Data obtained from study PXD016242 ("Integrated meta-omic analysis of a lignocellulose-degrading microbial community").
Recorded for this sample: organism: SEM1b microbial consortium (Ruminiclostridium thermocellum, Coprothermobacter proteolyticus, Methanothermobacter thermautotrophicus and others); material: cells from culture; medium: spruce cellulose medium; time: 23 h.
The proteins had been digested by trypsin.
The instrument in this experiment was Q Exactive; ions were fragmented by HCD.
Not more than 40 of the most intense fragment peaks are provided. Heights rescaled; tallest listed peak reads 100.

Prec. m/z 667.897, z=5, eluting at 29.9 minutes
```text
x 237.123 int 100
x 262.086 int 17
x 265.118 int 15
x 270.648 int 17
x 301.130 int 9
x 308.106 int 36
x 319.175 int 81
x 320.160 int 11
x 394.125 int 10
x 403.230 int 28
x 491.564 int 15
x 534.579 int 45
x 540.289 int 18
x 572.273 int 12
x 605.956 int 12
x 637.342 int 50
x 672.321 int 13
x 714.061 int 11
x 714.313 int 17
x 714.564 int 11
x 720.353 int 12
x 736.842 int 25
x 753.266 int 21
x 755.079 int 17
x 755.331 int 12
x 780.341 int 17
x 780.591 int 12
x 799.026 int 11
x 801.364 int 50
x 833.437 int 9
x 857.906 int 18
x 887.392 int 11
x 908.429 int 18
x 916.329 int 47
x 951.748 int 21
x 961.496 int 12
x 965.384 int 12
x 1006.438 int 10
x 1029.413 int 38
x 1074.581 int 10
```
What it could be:
1) FATYDDLDYHKC(triox)TIEEREEYEPHIDR: very low, 35%
Precursor neutral mass: 3334.449 Da
Peak labels: int(TY-CO) at 237.12, int(TY) at 265.12, y4++ at 270.65, int(YH) at 301.13, y5++ at 319.18, b3 at 320.16, int(YDD) at 394.13, y3 at 403.23, y11+++ at 491.56, y12+++ at 534.58, y4 at 540.29, y13+++ at 572.27, y14+++ at 605.96, y5 at 637.34, y10++ at 672.32, y11++ at 736.84, y18+++ at 799.03, y12++ at 801.36, y13++ at 857.91, y14++ at 908.43, y22+++ at 951.75